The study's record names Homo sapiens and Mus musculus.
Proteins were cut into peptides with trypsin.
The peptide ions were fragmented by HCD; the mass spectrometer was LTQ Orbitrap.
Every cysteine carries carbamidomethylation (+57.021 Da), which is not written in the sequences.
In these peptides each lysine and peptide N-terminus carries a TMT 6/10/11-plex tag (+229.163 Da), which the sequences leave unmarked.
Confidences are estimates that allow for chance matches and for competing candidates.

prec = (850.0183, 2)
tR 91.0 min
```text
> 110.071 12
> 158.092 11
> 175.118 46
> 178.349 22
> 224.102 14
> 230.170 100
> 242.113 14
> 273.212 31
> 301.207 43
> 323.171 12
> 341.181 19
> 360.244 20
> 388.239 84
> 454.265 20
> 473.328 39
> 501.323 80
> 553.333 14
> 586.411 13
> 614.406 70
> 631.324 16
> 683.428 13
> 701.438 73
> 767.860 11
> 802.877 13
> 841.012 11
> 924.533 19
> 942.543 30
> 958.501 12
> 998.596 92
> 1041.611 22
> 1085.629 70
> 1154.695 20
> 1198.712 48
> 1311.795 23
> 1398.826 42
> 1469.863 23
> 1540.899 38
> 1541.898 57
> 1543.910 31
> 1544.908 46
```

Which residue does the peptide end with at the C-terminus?
Arginine (R).

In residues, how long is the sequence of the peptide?
15 residues in total.

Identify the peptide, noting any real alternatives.
ASLLSPGSVLVLSAR (confident, 99%)

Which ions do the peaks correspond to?
158.092: y1-NH3 | 175.118: y1 | 224.102: internal SPG-H2O | 230.170: cleaved tag | 242.113: internal SPG | 273.212: a1 | 301.207: b1 | 341.181: internal PGSV | 360.244: a2 | 388.239: b2 | 454.265: internal PGSVL | 473.328: a3 | 501.323: b3 | 553.333: internal PGSVLV | 586.411: a4 | 614.406: b4 | 683.428: b5-H2O | 701.438: b5 | 841.012: p-H2O++ | 924.533: b8-H2O | 942.543: b8 | 998.596: y10 | 1041.611: b9 | 1085.629: y11 | 1154.695: b10 | 1198.712: y12 | 1311.795: y13 | 1398.826: y14

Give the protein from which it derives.
Sepiapterin reductase (SPR, P35270, Homo sapiens), residues 28 to 42.

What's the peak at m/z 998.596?
Peak m/z 998.596 -> y10: the last 10 residues (PGSVLVLSAR), charge 1+.

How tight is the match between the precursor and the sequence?
Using the theoretical m/z of 850.0194, one obtains an error of -1.3 ppm.